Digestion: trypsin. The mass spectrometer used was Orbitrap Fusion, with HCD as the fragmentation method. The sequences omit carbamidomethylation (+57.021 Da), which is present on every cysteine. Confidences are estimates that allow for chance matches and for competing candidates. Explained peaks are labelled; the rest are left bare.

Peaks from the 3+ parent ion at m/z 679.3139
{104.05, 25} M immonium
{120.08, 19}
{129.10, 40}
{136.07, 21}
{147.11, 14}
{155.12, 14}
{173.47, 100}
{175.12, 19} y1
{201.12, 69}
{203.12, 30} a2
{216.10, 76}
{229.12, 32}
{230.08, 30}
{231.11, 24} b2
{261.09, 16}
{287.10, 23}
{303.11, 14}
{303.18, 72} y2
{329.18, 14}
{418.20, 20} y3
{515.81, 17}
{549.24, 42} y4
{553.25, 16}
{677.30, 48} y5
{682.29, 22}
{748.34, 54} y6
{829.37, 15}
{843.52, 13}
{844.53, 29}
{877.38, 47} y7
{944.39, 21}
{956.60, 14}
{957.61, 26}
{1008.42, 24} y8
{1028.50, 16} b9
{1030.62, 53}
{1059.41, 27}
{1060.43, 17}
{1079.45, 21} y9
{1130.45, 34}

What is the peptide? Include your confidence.
VMLENLQEAMEAQMDQR
Est. probability: 0.99
Alternative assignments: none

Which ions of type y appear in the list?
y1, y2, y3, y4, y5, y6, y7, y8 and y9.